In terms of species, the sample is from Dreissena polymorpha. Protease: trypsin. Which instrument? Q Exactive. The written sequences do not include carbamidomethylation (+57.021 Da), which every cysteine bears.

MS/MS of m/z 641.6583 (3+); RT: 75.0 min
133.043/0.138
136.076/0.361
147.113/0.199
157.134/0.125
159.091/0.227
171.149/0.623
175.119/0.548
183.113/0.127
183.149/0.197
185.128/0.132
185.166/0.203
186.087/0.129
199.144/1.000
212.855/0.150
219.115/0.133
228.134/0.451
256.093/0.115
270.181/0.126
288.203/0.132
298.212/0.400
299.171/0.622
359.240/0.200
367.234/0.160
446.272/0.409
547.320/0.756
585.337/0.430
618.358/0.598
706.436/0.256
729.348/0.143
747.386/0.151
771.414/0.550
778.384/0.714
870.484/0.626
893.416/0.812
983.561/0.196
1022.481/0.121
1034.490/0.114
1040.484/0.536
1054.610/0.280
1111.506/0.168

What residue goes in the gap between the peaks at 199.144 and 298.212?
They sit 99.068 apart, and that matches valine (V) (residue mass 99.068).

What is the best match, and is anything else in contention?
VVVLGAGDTAFDCATSALR (99%)

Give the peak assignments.
immonium C(cam) = 133.043, int. AL-CO = 157.134, a(2) = 171.149, y(1) = 175.119, int. AL = 185.128, int. GAG = 186.087, b(2) = 199.144, int. AF = 219.115, int. VLG = 270.181, y(2) = 288.203, b(3) = 298.212, int. LGAG = 299.171, y(3) = 359.240, y(4) = 446.272, y(5) = 547.320, y(6) = 618.358, y(7) = 778.384, y(8) = 893.416, y(9)-H2O = 1022.481, y(9) = 1040.484

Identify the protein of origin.
Dihydropyrimidine dehydrogenase [NADP(+)] (DPMN_064055, A0A9D4CCY5), residues 335 to 353.

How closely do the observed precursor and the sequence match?
Calc. m/z 641.6595, error -1.9 ppm.